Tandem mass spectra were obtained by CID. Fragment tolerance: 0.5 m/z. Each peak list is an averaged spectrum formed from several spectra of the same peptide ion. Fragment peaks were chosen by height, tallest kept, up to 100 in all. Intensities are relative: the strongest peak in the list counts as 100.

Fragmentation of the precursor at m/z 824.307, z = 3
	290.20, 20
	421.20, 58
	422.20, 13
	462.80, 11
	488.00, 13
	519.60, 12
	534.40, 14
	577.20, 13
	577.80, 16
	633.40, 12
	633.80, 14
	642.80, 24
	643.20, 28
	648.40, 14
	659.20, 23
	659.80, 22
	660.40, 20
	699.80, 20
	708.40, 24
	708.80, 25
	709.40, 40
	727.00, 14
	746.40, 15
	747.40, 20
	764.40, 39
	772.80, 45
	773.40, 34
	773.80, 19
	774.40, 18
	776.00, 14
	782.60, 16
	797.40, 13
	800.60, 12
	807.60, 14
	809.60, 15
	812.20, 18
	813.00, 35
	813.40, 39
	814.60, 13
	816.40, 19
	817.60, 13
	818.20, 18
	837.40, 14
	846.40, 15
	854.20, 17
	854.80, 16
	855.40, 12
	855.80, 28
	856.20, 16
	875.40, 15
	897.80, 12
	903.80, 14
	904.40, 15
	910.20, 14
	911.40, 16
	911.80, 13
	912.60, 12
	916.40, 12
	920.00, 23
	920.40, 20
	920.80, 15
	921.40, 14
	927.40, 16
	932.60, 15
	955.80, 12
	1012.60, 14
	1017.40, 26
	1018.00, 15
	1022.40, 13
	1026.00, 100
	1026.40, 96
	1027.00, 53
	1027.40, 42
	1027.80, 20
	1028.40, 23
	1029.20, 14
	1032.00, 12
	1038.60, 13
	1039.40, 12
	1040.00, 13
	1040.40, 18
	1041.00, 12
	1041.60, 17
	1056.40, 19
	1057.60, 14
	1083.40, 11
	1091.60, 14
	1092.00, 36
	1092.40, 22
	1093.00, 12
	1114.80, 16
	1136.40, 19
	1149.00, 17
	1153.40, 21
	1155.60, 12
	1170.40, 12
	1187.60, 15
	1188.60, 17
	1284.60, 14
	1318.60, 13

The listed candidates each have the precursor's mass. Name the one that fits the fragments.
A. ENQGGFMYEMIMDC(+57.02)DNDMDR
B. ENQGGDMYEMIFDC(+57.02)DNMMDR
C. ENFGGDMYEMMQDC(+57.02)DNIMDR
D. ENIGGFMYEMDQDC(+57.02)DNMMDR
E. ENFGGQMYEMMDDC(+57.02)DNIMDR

E

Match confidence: 99%
Peaks accounted for:
290.20,y2
421.20,y3
534.40,y4
648.40,y5
1153.40,y9
1284.60,y10
642.80,y10^2+
772.80,y12^2+
920.00,y14^2+
1012.60,y16^2+
633.40,b6
764.40,b7
927.40,b8
1056.40,b9
1187.60,b10
1318.60,b11
659.80,b11^2+
1026.00,b17^2+
1091.60,b18^2+
1149.00,b19^2+
708.40,y11^2+ or b12-18^2+
746.40,b7-18 or y6-17
854.80,b14^2+ or y13^2+
422.20,y3 13C
1057.60,b9 13C